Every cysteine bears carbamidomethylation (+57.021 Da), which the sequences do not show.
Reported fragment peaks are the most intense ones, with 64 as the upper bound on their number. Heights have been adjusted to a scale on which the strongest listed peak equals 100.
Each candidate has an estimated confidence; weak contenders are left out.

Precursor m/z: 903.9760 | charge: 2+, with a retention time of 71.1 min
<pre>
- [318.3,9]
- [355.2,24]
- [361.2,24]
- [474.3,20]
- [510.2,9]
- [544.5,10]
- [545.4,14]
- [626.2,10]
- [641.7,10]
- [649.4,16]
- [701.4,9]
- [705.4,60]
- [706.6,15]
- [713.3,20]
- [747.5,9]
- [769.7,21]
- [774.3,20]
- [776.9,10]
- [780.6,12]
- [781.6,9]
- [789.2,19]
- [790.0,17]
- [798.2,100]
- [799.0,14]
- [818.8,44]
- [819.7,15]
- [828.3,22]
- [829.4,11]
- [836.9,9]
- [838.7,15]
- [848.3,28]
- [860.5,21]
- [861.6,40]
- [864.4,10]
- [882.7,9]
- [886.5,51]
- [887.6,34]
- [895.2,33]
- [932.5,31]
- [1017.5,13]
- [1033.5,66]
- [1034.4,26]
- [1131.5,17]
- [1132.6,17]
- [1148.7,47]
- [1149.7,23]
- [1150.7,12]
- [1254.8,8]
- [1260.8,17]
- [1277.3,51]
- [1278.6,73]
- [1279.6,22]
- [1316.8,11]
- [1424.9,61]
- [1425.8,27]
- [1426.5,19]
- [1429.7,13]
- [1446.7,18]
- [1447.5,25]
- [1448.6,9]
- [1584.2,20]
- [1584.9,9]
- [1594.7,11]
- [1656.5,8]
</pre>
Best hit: VM[Oxidation]GILPFSAPSCGLITK 0.90
PTMs: oxidation on M2
Elemental formula: C81H135N19O23S2
Calculated mass: 1805.9420 Da
Intensity explained: 19%
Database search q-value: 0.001
Observed mass: 1805.937 Da
Residues the ladder does not order: V1-F7, P10-G13, I15-K17
Identified fragments:
<pre>
- [318.3,9] "none"
- [355.2,24] "none"
- [361.2,24] "y3"
- [474.3,20] "y4"
- [510.2,9] "none"
- [544.5,10] "none"
- [545.4,14] "none"
- [626.2,10] "none"
- [641.7,10] "none"
- [649.4,16] "none"
- [701.4,9] "none"
- [705.4,60] "none"
- [706.6,15] "none"
- [713.3,20] "none"
- [747.5,9] "none"
- [769.7,21] "none"
- [774.3,20] "b7"
- [776.9,10] "none"
- [780.6,12] "none"
- [781.6,9] "none"
- [789.2,19] "none"
- [790.0,17] "none"
- [798.2,100] "none"
- [799.0,14] "none"
- [818.8,44] "none"
- [819.7,15] "none"
- [828.3,22] "none"
- [829.4,11] "none"
- [836.9,9] "none"
- [838.7,15] "none"
- [848.3,28] "none"
- [860.5,21] "none"
- [861.6,40] "b8"
- [864.4,10] "none"
- [882.7,9] "none"
- [886.5,51] "none"
- [887.6,34] "none"
- [895.2,33] "parent-H2O^2"
- [932.5,31] "b9"
- [1017.5,13] "none"
- [1033.5,66] "y10"
- [1034.4,26] "y10 M+1"
- [1131.5,17] "none"
- [1132.6,17] "none"
- [1148.7,47] "none"
- [1149.7,23] "none"
- [1150.7,12] "none"
- [1254.8,8] "none"
- [1260.8,17] "none"
- [1277.3,51] "none"
- [1278.6,73] "none"
- [1279.6,22] "none"
- [1316.8,11] "none"
- [1424.9,61] "none"
- [1425.8,27] "none"
- [1426.5,19] "none"
- [1429.7,13] "none"
- [1446.7,18] "b14"
- [1447.5,25] "none"
- [1448.6,9] "none"
- [1584.2,20] "none"
- [1584.9,9] "none"
- [1594.7,11] "none"
- [1656.5,8] "none"
</pre>

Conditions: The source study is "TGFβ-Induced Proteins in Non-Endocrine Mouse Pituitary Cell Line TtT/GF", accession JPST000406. In terms of species, the sample is from Mus musculus. Sample conditions: strain: TtT/GF; material: cultured cells; silac mix: vehicle (light) and TGFβ (heavy); fraction: fraction 9. Digestion protease: trypsin. Spectra were acquired on LTQ Orbitrap. Fragment tolerance: 0.5 m/z.